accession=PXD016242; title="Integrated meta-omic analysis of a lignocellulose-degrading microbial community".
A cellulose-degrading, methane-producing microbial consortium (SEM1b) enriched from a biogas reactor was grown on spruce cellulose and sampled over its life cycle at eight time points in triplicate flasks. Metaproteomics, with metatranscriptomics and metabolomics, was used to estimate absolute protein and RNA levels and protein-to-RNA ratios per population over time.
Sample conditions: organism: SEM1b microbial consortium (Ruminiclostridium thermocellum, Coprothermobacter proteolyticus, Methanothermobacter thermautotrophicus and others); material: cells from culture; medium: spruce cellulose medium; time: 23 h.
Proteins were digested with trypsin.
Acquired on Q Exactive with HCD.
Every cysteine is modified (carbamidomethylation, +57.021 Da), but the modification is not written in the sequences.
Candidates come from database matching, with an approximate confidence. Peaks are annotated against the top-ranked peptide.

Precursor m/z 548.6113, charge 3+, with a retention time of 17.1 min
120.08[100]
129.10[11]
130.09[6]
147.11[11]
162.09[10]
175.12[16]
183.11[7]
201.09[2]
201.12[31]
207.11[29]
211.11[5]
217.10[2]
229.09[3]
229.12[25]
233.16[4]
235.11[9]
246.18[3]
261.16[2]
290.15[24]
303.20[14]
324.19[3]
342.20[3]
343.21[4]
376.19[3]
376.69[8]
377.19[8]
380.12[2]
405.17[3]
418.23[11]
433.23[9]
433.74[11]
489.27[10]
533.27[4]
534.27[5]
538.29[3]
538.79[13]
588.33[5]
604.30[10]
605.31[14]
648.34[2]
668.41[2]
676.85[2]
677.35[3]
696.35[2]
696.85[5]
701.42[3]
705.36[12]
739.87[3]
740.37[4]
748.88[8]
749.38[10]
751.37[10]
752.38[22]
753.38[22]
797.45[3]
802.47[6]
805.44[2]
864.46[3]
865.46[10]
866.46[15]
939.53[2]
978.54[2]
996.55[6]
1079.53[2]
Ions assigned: y1 +K at 147.11; y2 +V at 246.18; y3 +G at 303.20; y4 +N(+0.98) at 418.23; y5 +A at 489.27; y6 +V at 588.33; y7 +I at 701.42; y8 +T at 802.47; y9 +H at 939.53; y10 +G at 996.55; y13++ +NNA at 648.34; y14++ +G at 676.85; y15++ +G at 705.36; y16++ +S at 748.88; b2 +FS at 235.11; y1-H2O at 129.10; y1-NH3 at 130.09; y10-H2O at 978.54; y15-H2O++ at 696.35; y15-NH3++ at 696.85; y16-H2O++ at 739.87; y16-NH3++ at 740.37; b2-H2O at 217.10; a2 at 207.11; int NN at 229.09; F immonium at 120.08; y14++ iso1 at 677.35; y16++ iso1 at 749.38
Candidate: FSGGNNAGHTIVAN(+0.98)GVK (prob. 99%)
PTMs: deamidation on N14; Elemental formula: C70H110N22O24; Explained intensity: 47%; Backbone bonds with an ion: 14 of 16; Protein: Adenylosuccinate synthetase (purA, A3DK09); Protein positions: 33-49; Observed mass: 1642.812 Da